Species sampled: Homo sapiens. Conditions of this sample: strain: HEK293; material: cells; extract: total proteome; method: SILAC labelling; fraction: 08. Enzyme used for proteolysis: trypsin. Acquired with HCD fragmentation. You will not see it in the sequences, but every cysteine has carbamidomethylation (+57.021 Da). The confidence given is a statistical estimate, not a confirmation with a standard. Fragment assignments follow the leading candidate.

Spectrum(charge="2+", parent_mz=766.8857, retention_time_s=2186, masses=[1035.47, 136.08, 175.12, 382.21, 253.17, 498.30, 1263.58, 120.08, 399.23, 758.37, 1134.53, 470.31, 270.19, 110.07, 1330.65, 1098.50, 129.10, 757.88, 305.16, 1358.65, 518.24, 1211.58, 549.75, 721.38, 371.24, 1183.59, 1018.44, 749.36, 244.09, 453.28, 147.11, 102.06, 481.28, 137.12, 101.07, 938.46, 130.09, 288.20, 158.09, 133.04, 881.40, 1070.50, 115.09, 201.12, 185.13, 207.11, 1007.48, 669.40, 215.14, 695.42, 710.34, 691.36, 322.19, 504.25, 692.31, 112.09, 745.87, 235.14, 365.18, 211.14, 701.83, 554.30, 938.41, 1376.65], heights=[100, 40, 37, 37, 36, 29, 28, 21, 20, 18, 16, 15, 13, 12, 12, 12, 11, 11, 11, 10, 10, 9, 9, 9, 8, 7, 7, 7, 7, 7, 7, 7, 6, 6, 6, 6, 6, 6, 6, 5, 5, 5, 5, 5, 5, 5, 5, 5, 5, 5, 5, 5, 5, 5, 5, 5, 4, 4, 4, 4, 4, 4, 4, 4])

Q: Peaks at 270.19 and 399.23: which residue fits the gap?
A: The residue mass of glutamate (E) is 129.04, which matches the gap of 129.04.

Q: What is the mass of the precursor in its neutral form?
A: Multiplying (m/z − 1.00728) by 2 gives a neutral mass of 1531.757 Da.

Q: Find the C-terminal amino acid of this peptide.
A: That is arginine (R).

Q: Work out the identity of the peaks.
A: immonium E = 102.06; immonium R-17 = 112.09; immonium F = 120.08; immonium C(cam) = 133.04; y1-17 = 158.09; y1 = 175.12; b2-17 = 253.17; b2 = 270.19; y2-17 = 305.16; y2 = 322.19; a3 = 371.24; b3-17 = 382.21; b3 = 399.23; a4 = 470.31; b4-17 = 481.28; b4 = 498.30; y9(2+) = 518.24; b10(2+) = 549.75; y5-17 = 692.31; y12-17(2+) = 701.83; y12(2+) = 710.34; parent-18(2+) = 757.88; parent-17(2+) = 758.37; y8 = 938.41; b9 = 938.46; y9-17 = 1018.44; y9 = 1035.47; a10 = 1070.50; b10 = 1098.50; y10 = 1134.53; a11 = 1183.59; b11 = 1211.58; y11 = 1263.58; a12 = 1330.65; b12 = 1358.65

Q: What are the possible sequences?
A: LREVPGDGNCLFR
ID confidence: near certain
Competing matches: none in contention